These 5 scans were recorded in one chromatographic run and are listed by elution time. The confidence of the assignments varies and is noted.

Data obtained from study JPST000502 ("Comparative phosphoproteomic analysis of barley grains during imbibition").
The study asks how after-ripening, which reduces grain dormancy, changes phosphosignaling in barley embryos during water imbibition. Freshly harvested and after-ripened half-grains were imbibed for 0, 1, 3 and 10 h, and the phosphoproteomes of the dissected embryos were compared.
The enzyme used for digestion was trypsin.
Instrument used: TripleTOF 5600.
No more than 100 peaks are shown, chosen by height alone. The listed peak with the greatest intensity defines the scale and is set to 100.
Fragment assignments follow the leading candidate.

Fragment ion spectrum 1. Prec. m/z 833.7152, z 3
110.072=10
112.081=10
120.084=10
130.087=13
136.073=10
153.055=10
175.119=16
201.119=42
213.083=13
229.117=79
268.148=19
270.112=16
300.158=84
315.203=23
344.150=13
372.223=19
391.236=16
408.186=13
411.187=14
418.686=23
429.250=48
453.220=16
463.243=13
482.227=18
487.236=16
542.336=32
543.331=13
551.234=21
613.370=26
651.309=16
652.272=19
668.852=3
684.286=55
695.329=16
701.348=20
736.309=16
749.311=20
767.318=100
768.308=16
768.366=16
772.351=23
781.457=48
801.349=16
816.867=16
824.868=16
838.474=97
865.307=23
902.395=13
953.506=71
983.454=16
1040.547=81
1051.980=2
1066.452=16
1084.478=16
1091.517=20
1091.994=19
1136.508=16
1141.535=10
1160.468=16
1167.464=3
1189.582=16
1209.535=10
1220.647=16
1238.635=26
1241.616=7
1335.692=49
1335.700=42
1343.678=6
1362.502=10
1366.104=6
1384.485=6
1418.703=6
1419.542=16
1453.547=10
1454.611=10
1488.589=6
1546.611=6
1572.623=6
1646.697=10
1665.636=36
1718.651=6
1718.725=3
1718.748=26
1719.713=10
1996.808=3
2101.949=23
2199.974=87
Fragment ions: 315.203 is y3 | 372.223 is y4 | 429.250 is y5 | 542.336 is y6 | 613.370 is y7 | 781.457 is y9 | 391.236 is y9++ | 838.474 is y10 | 953.506 is y11 | 1040.547 is y12 | 1238.635 is y14 | 1335.692 is y15 | 1718.748 is y18 | 1051.980 is y22++ | 2199.974 is y23 | 229.117 is b2 | 300.158 is b3 | 1546.611 is b15 | 1718.651 is b17 | 130.087 is y1-NH3 | 1220.647 is y14-H2O | 1418.703 is y16-H2O | 1091.994 is y23-NH3++ | 1066.452 is b11-H3PO4 | 411.187 is internal PPTD | 482.227 is internal PPTDA
Proposed peptide: DLAPPTDAS[Phospho]DTPPTSDGPAALGGPAK (confidence 45%) / DLAPPTDASDT[Phospho]PPTSDGPAALGGPAK (confidence 30%) / DLAPPT[Phospho]DASDTPPTSDGPAALGGPAK (confidence 25%)

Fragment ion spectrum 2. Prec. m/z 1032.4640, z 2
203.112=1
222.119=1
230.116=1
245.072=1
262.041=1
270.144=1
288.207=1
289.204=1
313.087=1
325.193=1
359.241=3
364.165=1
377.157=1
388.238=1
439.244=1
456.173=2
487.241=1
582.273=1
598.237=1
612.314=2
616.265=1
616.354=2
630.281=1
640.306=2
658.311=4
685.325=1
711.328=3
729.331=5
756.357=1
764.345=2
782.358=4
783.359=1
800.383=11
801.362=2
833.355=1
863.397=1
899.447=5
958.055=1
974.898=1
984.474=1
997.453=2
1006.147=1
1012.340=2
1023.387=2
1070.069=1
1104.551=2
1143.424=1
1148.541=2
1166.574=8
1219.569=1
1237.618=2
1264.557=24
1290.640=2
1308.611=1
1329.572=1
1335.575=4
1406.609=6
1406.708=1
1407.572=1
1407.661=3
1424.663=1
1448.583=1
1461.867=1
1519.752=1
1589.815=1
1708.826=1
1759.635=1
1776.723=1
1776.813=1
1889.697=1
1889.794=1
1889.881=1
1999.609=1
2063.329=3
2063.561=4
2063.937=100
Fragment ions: 288.207 is y2 | 359.241 is y3 | 899.447 is y9 | 1264.557 is y12 | 1335.575 is y13 | 1406.609 is y14 | 658.311 is b7 | 729.331 is b8 | 800.383 is b9 | 984.474 is b11 | 1448.583 is b15 | 1776.723 is b19 | 1889.794 is b20 | 1166.574 is y12-H3PO4 | 1237.618 is y13-H3PO4 | 640.306 is b7-H2O | 711.328 is b8-H2O | 782.358 is b9-H2O | 2063.937 is parent | 783.359 is b9-H2O isotope
Proposed peptide: AGGEETLAAPST[Phospho]PADAADALR (confidence 80%) / AGGEETLAAPS[Phospho]TPADAADALR (confidence 10%)

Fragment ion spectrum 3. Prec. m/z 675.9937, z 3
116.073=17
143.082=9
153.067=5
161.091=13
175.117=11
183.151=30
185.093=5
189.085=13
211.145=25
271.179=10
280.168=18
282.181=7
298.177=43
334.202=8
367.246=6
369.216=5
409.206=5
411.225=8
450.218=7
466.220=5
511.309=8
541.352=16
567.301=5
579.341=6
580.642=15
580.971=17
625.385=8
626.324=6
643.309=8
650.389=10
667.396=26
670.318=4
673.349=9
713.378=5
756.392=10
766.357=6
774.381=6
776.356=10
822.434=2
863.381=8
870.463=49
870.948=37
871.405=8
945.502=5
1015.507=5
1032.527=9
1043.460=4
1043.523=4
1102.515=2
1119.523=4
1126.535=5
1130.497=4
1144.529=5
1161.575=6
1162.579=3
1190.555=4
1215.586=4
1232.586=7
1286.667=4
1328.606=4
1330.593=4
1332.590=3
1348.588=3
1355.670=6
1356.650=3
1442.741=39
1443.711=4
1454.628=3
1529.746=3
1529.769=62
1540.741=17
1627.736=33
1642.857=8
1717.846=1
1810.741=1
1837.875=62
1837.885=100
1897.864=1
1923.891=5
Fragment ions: 175.117 is y1 | 541.352 is y4 | 271.179 is y4++ | 1043.460 is y8 | 1130.497 is y9 | 1330.593 is y11 | 1627.736 is y14 | 1837.885 is y16 | 189.085 is b2 | 667.396 is y6-H3PO4 | 334.202 is y6-H3PO4++ | 863.381 is y7-NH3 | 945.502 is y8-H3PO4 | 1032.527 is y9-H3PO4 | 1161.575 is y10-H3PO4 | 1232.586 is y11-H3PO4 | 673.349 is y12-H3PO4++ | 1442.741 is y13-H3PO4 | 1529.769 is y14-H3PO4 | 1642.857 is y15-H3PO4 | 870.463 is y16-H3PO4++ | 161.091 is a2 | 670.318 is parent-NH3+++ | 185.093 is internal SP | 282.181 is internal PLA | 1162.579 is y10-H3PO4 isotope
Proposed peptide: STPLSPLAESYDGS[Phospho]PLRR (confidence 99%)
Modifications: phosphorylation on S14
Elemental formula: C84H137N24O32P
Precursor error: +1.2 ppm

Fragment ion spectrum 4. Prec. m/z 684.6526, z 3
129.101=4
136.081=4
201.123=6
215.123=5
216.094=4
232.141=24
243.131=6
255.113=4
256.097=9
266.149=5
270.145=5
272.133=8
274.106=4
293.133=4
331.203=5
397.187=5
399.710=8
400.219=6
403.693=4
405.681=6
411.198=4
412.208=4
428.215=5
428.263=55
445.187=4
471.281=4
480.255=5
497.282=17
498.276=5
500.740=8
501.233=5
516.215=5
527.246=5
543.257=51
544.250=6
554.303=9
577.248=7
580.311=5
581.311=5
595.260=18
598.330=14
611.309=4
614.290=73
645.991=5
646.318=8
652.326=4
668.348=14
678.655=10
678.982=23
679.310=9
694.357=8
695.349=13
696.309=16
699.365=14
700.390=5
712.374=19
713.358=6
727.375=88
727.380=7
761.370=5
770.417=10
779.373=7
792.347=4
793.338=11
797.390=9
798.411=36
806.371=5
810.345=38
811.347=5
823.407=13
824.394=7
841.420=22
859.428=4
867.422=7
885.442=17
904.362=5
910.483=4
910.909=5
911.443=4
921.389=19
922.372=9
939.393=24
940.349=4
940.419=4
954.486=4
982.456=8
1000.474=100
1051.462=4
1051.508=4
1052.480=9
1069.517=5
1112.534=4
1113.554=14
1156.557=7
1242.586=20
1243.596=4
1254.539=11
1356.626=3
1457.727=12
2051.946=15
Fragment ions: 232.141 is y2 | 428.263 is y4 | 595.260 is y5 | 696.309 is y6 | 810.345 is y7 | 405.681 is y7++ | 939.393 is y8 | 1052.480 is y9 | 1254.539 is y11 | 272.133 is b2 | 543.257 is b5 | 614.290 is b6 | 727.375 is b7 | 798.411 is b8 | 399.710 is b8++ | 885.442 is b9 | 1000.474 is b10 | 500.740 is b10++ | 1113.554 is b11 | 1242.586 is b12 | 1356.626 is b13 | 910.909 is b17++ | 497.282 is y5-H3PO4 | 577.248 is y5-H2O | 598.330 is y6-H3PO4 | 712.374 is y7-H3PO4 | 792.347 is y7-H2O | 841.420 is y8-H3PO4 | 921.389 is y8-H2O | 922.372 is y8-NH3 | 1069.517 is y10-H3PO4 | 1156.557 is y11-H3PO4 | 255.113 is b2-NH3 | 411.198 is b4-NH3 | 867.422 is b9-H2O | 982.456 is b10-H2O | 770.417 is a8 | 678.655 is parent-H2O+++ | 678.982 is parent-NH3+++ | 2051.946 is parent | 274.106 is internal ASD | 811.347 is y7 isotope | 1243.596 is b12 isotope
Proposed peptide: DRGVDALASDLENTS[Phospho]PVGR (confidence 99%)
Modifications: phosphorylation on S15
Elemental formula: C80H135N26O35P
Precursor error: +1.9 ppm

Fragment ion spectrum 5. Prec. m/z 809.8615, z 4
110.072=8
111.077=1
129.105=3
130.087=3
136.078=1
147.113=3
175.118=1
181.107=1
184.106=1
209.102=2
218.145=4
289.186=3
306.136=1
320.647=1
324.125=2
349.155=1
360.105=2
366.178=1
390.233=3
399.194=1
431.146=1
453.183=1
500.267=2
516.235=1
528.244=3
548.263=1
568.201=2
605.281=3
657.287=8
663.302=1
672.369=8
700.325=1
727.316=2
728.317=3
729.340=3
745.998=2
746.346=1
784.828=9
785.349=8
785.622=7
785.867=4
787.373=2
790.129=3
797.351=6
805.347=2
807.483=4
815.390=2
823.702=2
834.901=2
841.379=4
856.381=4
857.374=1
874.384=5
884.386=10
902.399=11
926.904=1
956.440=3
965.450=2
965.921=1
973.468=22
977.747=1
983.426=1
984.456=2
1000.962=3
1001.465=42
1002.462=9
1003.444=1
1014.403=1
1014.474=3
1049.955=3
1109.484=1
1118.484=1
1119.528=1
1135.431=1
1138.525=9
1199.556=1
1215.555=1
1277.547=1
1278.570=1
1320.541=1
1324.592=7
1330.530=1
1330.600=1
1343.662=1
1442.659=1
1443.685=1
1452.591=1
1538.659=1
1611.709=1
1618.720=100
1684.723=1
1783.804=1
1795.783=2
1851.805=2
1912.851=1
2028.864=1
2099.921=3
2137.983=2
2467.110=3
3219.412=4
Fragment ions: 147.113 is y1 | 289.186 is y3 | 390.233 is y4 | 672.369 is y7 | 834.901 is y15++ | 1783.804 is y16 | 1912.851 is y17 | 1049.955 is y19++ | 1118.484 is y20++ | 745.998 is y20+++ | 528.244 is b5 | 657.287 is b6 | 902.399 is b9 | 1001.465 is b10 | 1138.525 is b11 | 605.281 is b12++ | 1324.592 is b13 | 727.316 is b14++ | 784.828 is b15++ | 841.379 is b16++ | 1795.783 is b17 | 926.904 is b18++ | 1199.556 is b22++ | 983.426 is b27+++ | 130.087 is y1-NH3 | 1343.662 is y13-H3PO4 | 1538.659 is y14-NH3 | 965.450 is y18-H3PO4++ | 1000.962 is y19-H3PO4++ | 2137.983 is y20-H3PO4 | 1109.484 is y20-H2O++ | 797.351 is b8-H2O | 884.386 is b9-H2O | 984.456 is b10-NH3 | 2467.110 is b23-H3PO4 | 973.468 is a10 | 805.347 is parent-H2O++++ | 1618.720 is parent++ | 181.107 is internal HA-CO | 209.102 is internal HA | 360.105 is internal DED | 110.072 is immonium H | 136.078 is immonium Y | 1002.462 is b10 isotope
Proposed peptide: RGANEEASSVHADEDLNGPYERS[Phospho]PNATAAK (confidence 98%)
Modifications: phosphorylation on S23
Elemental formula: C129H203N42O54P
Precursor error: +0.0 ppm